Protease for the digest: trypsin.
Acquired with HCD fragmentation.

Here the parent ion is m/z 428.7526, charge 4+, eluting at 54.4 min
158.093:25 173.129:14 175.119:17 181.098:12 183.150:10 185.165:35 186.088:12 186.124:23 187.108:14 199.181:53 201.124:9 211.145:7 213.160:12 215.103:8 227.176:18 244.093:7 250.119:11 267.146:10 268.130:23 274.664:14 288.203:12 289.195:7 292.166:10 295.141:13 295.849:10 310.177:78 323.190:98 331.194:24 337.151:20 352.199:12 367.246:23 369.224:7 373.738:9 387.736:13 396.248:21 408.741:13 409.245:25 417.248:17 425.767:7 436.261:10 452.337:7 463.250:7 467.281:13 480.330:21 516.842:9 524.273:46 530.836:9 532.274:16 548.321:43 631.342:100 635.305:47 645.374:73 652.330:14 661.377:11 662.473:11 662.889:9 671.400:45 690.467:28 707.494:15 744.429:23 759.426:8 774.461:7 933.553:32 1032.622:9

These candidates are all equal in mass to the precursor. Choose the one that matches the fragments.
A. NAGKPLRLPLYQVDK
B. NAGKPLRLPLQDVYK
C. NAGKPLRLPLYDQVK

It's B: NAGKPLRLPLQDVYK. b and y ions matched: 6 for A, 9 for B and 6 for C.

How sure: 0.99
Assigned peaks: 158.093 [a(2)], 186.088 [b(2)], 292.166 [y(2)-H2O], 310.177 [y(2)], 367.246 [int. PLR], 369.224 [b(7)++], 409.245 [y(3)], 425.767 [b(8)++], 480.330 [int. PLRL], 524.273 [y(4)], 530.836 [b(10)++], 635.305 [y(5)-NH3], 652.330 [y(5)], 662.889 [y(11)-NH3++], 671.400 [y(11)++], 690.467 [int. PLRLPL]